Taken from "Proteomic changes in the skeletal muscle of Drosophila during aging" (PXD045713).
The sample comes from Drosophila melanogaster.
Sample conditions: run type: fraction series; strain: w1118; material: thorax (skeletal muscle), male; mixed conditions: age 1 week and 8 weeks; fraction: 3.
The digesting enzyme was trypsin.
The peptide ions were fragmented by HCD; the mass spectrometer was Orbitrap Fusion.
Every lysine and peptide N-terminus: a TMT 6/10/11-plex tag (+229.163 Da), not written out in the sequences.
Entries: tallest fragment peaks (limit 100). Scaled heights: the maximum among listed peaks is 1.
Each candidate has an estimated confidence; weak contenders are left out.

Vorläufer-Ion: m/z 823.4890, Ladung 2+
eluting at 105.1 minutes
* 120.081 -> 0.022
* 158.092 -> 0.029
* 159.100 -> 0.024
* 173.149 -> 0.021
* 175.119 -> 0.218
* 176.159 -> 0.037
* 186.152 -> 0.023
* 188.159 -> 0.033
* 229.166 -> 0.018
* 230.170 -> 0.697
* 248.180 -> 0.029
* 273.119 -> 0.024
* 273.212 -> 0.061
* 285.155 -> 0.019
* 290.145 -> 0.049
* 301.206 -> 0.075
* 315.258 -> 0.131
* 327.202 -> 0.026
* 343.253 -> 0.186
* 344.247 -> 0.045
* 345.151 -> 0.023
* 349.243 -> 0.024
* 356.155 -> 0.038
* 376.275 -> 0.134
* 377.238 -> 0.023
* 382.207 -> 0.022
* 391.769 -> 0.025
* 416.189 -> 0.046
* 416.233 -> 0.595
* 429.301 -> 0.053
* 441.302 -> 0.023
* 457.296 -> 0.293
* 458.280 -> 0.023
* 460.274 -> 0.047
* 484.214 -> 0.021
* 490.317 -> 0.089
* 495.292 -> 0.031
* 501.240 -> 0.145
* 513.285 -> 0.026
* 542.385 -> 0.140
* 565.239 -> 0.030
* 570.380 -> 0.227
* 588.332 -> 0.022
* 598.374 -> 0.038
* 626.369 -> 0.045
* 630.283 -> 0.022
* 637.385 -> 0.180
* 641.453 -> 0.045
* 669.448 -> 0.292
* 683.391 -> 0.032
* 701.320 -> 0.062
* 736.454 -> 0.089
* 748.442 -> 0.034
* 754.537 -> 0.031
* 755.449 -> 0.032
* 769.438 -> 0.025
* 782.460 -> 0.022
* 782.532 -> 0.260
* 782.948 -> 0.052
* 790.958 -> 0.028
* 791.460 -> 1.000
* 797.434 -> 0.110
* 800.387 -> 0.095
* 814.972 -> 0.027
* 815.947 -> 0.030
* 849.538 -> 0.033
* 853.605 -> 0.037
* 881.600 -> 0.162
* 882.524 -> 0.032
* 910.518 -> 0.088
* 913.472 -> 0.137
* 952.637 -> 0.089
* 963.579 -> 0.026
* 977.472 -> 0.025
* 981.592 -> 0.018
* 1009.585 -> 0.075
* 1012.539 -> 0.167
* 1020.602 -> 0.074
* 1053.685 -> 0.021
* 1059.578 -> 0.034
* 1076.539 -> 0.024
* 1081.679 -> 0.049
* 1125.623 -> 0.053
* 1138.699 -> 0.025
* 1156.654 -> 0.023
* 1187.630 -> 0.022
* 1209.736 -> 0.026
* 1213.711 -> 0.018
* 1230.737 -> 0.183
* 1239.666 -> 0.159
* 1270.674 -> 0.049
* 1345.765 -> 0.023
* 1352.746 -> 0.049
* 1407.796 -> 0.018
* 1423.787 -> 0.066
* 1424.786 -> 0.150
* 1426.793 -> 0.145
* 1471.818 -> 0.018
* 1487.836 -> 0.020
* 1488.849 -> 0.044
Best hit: ADPLGNLVFNK - confident, 99%
Mods: only the fixed ones; Molecular formula: C70[13C]8H126N16[15N]2O20; Monoisotopic mass: 1644.9605 Da; Mass error: +1.8 ppm; Matched intensity: 34%; Neutral mass: 1644.963 Da
Peaks accounted for: 120.081: imm. F, 230.170: intact tag, 273.212: a1, 285.155: internal LGN, 301.206: b1, 327.202: internal NLV, 376.275: y1, 382.207: internal PLGN, 416.233: b2, 490.317: y2, 495.292: internal PLGNL, 513.285: b3, 598.374: a4, 626.369: b4, 637.385: y3, 683.391: b5, 736.454: y4, 769.438: a6, 797.434: b6, 814.972: parent-NH3++, 849.538: y5, 882.524: a7, 910.518: b7, 963.579: y6, 981.592: a8, 1009.585: b8, 1020.602: y7, 1156.654: b9, 1213.711: y9-NH3, 1230.737: y9, 1345.765: y10
Further peaks fit a co-eluting peptide: LNIVIVAEGAM[+15.9949]DR, 2+, precursor 823.46. Ions: 175.119: y1, 290.145: y2, 457.296: b2, 565.239: y5, 570.380: b3, 669.448: b4, 782.532: b5, 881.600: b6, 952.637: b7, 977.472: y9, 1076.539: y10, 1081.679: b8, 1138.699: b9, 1209.736: b10